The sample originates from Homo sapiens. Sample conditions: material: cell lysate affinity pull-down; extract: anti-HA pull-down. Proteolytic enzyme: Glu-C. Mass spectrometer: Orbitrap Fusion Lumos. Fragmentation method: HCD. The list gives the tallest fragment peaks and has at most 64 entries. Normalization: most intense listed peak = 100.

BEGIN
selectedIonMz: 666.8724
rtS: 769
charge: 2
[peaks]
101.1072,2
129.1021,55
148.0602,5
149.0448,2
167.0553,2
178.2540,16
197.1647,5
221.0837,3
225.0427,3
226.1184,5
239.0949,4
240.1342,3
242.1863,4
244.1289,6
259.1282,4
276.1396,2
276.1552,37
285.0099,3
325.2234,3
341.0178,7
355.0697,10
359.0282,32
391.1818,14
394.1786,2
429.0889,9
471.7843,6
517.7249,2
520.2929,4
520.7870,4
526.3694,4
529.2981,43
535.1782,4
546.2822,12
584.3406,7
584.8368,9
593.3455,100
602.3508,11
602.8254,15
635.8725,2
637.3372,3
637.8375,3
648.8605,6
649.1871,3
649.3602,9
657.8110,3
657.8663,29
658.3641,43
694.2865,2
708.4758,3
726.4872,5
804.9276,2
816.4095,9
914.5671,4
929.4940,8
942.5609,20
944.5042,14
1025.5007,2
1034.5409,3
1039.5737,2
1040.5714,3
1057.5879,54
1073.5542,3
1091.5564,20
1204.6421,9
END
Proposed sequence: KLGGK(me3)LSSEDKE
ID confidence: 85%
Modified residues: trimethylation on K5
Chemical formula: C57H101N15O21
Calculated monoisotopic mass: 1331.7296 Da
Precursor error: +0.5 ppm
Protein: Endoplasmic reticulum chaperone BiP (HSPA5, P11021)
Position in protein: 581-592
Neutral mass: 1331.730 Da
Annotation: 593.35: b(11)++, 1057.59: b(10)+, 529.30: b(10)++, 658.36: p-NH3++, 276.16: y(2)+, 657.87: p-H2O++, 942.56: b(9)+, 1091.56: y(10)+, 602.83: y(11)++, 391.18: y(3)+, 546.28: y(10)++, 584.84: b(11)-NH3++, 1204.64: y(11)+, 584.34: b(11)-H2O++, 471.78: b(9)++, 244.13: int DK, 148.06: y(1)+, 726.49: b(7)+, 520.79: b(10)-NH3++, 914.57: a(9)+, 259.13: y(2)-NH3+, 520.29: b(10)-H2O++, 242.19: b(2)+, 526.37: b(5)+, 708.48: b(7)-H2O+, 1073.55: y(10)-H2O+, 1034.54: y(9)+, 101.11: a(1)+, 1039.57: b(10)-H2O+, 694.29: y(6)+